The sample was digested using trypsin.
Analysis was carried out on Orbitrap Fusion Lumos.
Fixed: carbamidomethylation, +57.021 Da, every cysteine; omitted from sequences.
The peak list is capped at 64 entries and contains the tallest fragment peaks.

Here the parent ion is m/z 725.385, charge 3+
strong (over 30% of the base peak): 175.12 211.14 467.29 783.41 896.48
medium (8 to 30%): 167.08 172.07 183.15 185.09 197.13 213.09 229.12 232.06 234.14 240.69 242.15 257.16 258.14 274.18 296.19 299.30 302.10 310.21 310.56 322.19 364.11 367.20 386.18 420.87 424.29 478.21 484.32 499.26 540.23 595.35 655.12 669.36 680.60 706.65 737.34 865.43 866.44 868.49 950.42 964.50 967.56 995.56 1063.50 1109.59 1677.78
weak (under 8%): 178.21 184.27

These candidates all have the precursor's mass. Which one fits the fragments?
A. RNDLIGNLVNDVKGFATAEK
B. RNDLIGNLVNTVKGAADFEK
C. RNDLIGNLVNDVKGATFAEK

The answer is B, RNDLIGNLVNTVKGAADFEK. The matched b and y ions number 7 for A, 10 for B and 7 for C.

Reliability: secure, 99%
Marked peaks: 783.41 b7+; 896.48 b8+; 868.49 a8+; 737.34 y7+; 257.16 internal-KGA; 258.14 y2-H2O+; 995.56 b9+; 669.36 b6+; 386.18 b3+; 499.26 b4+; 1109.59 b10+; 964.50 y9+; 967.56 a9+; 865.43 y8+